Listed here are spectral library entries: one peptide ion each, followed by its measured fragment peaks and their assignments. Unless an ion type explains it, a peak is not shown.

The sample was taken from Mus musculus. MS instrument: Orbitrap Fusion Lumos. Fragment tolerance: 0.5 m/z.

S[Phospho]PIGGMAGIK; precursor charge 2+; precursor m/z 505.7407
<pre>
1) 129.07 259 "y1-H2O"
2) 130.03 377 "y1-NH3"
3) 147.09 356 "y1"
4) 167.02 300 "b2-H3PO4"
5) 260.17 89 "y2"
6) 280.11 774 "b3-H3PO4"
7) 289.11 79 "y6++"
8) 317.19 231 "y3"
9) 378.08 115 "b3"
10) 388.17 167 "y4"
11) 456.90 660 "precursor-H3PO4++"
12) 576.32 80 "y6"
13) 633.33 999 "y7"
14) 634.34 372 "y7 13C"
15) 653.35 178 "b8-H3PO4"
16) 654.22 79 "b8-H3PO4 13C"
17) 746.37 262 "y8"
18) 747.22 83 "y8 13C"
</pre>
ID confidence: confident, 99%

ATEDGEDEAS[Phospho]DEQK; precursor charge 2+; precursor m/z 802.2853
<pre>
1) 144.99 415 "a2"
2) 275.09 343 "y2"
3) 302.09 394 "b3"
4) 519.30 597 "y4"
5) 588.30 456 "y5-H3PO4"
6) 659.24 999 "y6-H3PO4"
7) 686.24 475 "y5"
8) 788.24 611 "y7-H3PO4"
9) 793.04 532 "precursor-H2O++"
10) 903.31 970 "y8-H3PO4"
11) 904.25 538 "y8-H3PO4 13C"
12) 1089.35 451 "y10-H3PO4"
</pre>
ID confidence: confident, 99%

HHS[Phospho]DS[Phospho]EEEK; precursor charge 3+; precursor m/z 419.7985
<pre>
1) 129.08 988 "y1-H2O"
2) 147.13 652 "y1"
3) 172.62 158 "b3-H3PO4++"
4) 230.20 269 "b4-H3PO4++"
5) 247.15 132 "a2"
6) 275.16 999 "b2"
7) 344.15 143 "b3-H3PO4"
8) 387.17 317 "precursor-H3PO4+++"
</pre>
ID confidence: confident, 99%